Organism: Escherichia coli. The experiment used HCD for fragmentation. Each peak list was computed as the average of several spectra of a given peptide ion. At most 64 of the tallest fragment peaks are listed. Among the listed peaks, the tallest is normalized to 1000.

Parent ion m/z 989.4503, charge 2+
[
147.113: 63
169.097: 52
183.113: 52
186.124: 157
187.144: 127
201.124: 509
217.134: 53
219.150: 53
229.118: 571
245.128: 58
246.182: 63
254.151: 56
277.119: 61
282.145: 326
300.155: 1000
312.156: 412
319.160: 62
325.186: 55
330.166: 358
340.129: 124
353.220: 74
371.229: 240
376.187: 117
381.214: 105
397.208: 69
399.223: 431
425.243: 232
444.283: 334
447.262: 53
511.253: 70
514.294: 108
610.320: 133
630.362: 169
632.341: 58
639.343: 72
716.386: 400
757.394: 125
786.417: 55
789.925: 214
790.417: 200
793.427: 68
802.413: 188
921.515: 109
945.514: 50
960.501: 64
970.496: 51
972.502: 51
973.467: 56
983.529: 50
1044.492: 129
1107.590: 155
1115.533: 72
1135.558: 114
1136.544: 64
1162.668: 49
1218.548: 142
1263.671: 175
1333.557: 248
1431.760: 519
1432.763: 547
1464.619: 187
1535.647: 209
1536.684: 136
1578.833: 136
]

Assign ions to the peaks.
147.113 = y(1)+ | 186.124 = y(2)-H2O+ | 201.124 = a(2)+ | 229.118 = b(2)+ | 312.156 = b(3)-H2O+ | 319.160 = y(3)+ | 330.166 = b(3)+ | 425.243 = b(4)-H2O+ | 447.262 = y(4)+ | 514.294 = b(5)+ | 610.320 = y(5)+ | 757.394 = y(6)+ | 973.467 = y(8)+ | 1044.492 = y(9)+ | 1115.533 = y(10)+ | 1218.548 = y(11)+ | 1333.557 = y(12)+ | 1464.619 = y(13)+ | 1535.647 = y(14)+

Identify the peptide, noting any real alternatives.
{"DITLAMDCAASEFYKDGK": 0.99}